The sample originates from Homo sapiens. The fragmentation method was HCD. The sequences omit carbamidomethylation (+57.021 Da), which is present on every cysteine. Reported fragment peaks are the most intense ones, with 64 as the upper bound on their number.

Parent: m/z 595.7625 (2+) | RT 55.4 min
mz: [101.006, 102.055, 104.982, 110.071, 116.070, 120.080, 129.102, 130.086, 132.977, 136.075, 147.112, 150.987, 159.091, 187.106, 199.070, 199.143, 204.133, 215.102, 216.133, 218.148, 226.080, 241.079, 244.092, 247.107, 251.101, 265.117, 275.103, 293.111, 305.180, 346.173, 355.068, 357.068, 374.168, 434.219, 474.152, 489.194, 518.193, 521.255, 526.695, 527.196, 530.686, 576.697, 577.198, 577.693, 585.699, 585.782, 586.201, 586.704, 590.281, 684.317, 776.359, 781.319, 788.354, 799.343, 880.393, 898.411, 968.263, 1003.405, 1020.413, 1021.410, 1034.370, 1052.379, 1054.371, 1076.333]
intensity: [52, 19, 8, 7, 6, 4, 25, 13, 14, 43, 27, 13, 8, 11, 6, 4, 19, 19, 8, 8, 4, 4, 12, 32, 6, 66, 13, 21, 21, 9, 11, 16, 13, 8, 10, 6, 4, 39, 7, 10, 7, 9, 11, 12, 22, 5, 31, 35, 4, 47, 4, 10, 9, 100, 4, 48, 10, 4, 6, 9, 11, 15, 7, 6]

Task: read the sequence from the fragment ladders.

Precursor record: m/z 595.7625 | charge 2+ | neutral mass 1189.510 Da.

Starting from water plus a proton (19.018), the y series reads from the C-terminus:
y1 147.112: +128.094 = K
y2 218.148: +71.036 = A
y3 305.180: +87.032 = S
y4 434.219: +129.039 = E
y5 521.255: +87.036 = S
y6 684.317: +163.062 = Y
y7 799.343: +115.026 = D
y8 898.411: +99.068 = V
Step from the last y ion to MH+: 292.11 = a gap (could be E + Y, in either order)

These steps get as far as <gap 292.11>VDYSESAK, leaving the gaps open.

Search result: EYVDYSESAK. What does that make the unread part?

EY accounts for the 292.11 gap (calc. 292.106).
Calculated mass 1189.514 Da; observed 1189.510 Da.

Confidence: firm
Peak labels:
799.34  y7
265.12  a2
898.41  y8
684.32  y6
136.08  imm(Y)
521.26  y5
147.11  y1
129.10  y1-H2O
293.11  b2
305.18  y3
102.06  a1
215.10  internal-VD
275.10  b2-H2O
130.09  y1-NH3
374.17  b3-H2O
187.11  internal-VD-CO
218.15  y2
434.22  y4
251.10  internal-YS
489.19  b4-H2O
880.39  y8-H2O